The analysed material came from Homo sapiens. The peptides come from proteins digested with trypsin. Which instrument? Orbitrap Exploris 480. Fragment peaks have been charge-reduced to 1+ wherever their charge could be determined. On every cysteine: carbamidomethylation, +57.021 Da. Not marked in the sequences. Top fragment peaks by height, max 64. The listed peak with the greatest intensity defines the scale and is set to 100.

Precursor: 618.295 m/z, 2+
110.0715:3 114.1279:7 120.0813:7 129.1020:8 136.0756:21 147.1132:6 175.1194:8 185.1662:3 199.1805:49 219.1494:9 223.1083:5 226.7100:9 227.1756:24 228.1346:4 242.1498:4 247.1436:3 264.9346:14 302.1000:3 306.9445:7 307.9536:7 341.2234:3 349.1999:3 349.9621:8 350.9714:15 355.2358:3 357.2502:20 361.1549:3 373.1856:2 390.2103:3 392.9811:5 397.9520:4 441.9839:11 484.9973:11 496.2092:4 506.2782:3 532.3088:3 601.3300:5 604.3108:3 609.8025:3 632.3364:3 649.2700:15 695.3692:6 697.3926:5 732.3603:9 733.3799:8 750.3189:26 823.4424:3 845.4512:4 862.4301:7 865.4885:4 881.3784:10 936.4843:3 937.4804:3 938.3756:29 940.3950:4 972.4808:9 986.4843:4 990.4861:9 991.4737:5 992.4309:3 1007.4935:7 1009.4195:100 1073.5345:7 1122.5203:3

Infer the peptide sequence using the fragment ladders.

With a charge of 2+, the precursor at m/z 618.295 amounts to 1234.575 Da as a neutral molecule.

y ladder (C-terminus first), start = water + proton (19.018):
y1 175.1194: +156.1016 = R
y ion 649.2700: +474.1506 = a gap, not read here
y ion 750.3189: +101.0489 = T
y ion 938.3756: +188.0567 = possibly G + M
y ion 1009.4195: +71.0439 = A
y ion 1122.5203: +113.1008 = L/I
MH+ minus the last y ion: 113.06 = L/I

The b ions, taken from the N-terminus, build up from a proton (1.007):
b2 227.1756: +226.1683 = tentatively L/I + L/I
b ion 355.2358: +128.0602 = possibly Q, or A + G

Across the two ladders, b 355.2358 to the complement of y 938.3756: 57.02 = G
Across the two ladders, b 355.2358 to the complement of y 750.3189: 131.04 = M

These steps get as far as LLAGMT[gap 474.1506]R, leaving the gaps open. L = Leu or Ile.

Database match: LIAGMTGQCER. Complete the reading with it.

474.1506 = GQC(cam)E (calculated 474.153)
The whole peptide comes to 1234.580 Da, against 1234.575 measured.

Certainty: 99%
Ion assignments: 175.1194: y1+; 649.2700: y5+; 750.3189: y6+; 938.3756: y8+; 1009.4195: y9+; 1122.5203: y10+; 227.1756: b2+; 355.2358: b4+; 496.2092: y9-H2O++; 199.1805: a2+; 242.1498: internal-IAG; 361.1549: internal-AGMT